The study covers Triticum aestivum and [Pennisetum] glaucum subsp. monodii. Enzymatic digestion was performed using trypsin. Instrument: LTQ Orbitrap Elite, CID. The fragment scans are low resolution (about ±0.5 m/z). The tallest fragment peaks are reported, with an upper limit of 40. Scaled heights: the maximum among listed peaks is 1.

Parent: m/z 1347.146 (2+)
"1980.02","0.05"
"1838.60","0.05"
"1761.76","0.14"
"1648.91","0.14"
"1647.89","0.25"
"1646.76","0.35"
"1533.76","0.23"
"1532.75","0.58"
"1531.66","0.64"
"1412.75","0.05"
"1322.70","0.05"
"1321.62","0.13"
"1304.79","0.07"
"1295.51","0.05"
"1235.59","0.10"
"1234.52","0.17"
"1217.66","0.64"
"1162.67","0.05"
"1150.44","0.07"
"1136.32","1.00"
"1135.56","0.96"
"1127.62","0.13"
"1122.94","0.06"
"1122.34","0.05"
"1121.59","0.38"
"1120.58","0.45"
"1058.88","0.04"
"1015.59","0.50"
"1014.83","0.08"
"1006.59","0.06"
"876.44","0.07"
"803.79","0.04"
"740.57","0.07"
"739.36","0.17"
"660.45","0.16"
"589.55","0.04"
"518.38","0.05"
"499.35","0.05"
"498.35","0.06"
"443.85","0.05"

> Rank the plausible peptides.
FLYPGSPGLDDPLSNPFSEAAGGSAAR
Match confidence: 99%
Other candidates: none found

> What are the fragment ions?
y6 518.38, y8 660.45, y10 876.44, y12 1120.58, y13 1234.52, y14 1321.62, y16 1531.66, y17 1646.76, y18 1761.76, y21^2 1014.83, y24^2 1135.56, b11 1162.67, y12 isotope 1121.59, y13 isotope 1235.59, y14 isotope 1322.70, y16 isotope 1532.75, y17 isotope 1647.89

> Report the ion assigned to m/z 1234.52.
The signal at m/z 1234.52 corresponds to y13, namely the last 13 residues (NPFSEAAGGSAAR), charge 1+.

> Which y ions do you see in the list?
y6, y8, y10, y12, y13, y14, y16, y17, y18, y21 and y24.